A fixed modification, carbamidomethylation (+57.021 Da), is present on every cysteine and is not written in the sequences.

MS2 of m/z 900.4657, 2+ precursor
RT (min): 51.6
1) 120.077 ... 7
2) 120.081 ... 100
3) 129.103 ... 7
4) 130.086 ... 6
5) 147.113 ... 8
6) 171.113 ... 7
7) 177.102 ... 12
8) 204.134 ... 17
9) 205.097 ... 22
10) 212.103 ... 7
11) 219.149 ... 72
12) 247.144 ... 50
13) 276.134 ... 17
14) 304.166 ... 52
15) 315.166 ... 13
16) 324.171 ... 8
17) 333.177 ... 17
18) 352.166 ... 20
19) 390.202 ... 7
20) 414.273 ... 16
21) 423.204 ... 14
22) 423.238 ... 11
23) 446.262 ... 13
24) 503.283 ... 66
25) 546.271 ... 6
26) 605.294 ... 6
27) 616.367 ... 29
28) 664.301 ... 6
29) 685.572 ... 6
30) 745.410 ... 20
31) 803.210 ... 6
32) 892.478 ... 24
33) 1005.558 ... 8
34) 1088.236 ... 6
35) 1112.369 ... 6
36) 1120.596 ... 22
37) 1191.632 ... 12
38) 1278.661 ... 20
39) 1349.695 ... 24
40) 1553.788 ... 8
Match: VFGFASADLFEIGLEGK (0.99)
Mods: none
Chemical formula: C85H126N18O25
Calculated monoisotopic mass: 1798.9142 Da
Error: +1.5 ppm
Neutral mass: 1798.917 Da
Residues the ladder does not order: V1-F2
Ions assigned:
1) 120.077 ... 7 [none]
2) 120.081 ... 100 [imm. F]
3) 129.103 ... 7 [y1-H2O]
4) 130.086 ... 6 [y1-NH3]
5) 147.113 ... 8 [y1]
6) 171.113 ... 7 [internal-IG]
7) 177.102 ... 12 [internal-FG-CO]
8) 204.134 ... 17 [y2]
9) 205.097 ... 22 [internal-FG]
10) 212.103 ... 7 [none]
11) 219.149 ... 72 [a2]
12) 247.144 ... 50 [b2]
13) 276.134 ... 17 [internal-GFA]
14) 304.166 ... 52 [b3]
15) 315.166 ... 13 [y3-H2O]
16) 324.171 ... 8 [none]
17) 333.177 ... 17 [y3]
18) 352.166 ... 20 [internal-FGF]
19) 390.202 ... 7 [internal-LFE]
20) 414.273 ... 16 [none]
21) 423.204 ... 14 [internal-FGFA]
22) 423.238 ... 11 [none]
23) 446.262 ... 13 [y4]
24) 503.283 ... 66 [y5]
25) 546.271 ... 6 [none]
26) 605.294 ... 6 [none]
27) 616.367 ... 29 [y6]
28) 664.301 ... 6 [none]
29) 685.572 ... 6 [none]
30) 745.410 ... 20 [y7]
31) 803.210 ... 6 [none]
32) 892.478 ... 24 [y8]
33) 1005.558 ... 8 [y9]
34) 1088.236 ... 6 [none]
35) 1112.369 ... 6 [none]
36) 1120.596 ... 22 [y10]
37) 1191.632 ... 12 [y11]
38) 1278.661 ... 20 [y12]
39) 1349.695 ... 24 [y13]
40) 1553.788 ... 8 [y15]

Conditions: Protein digestion was performed with trypsin. Acquisition was done on Q Exactive.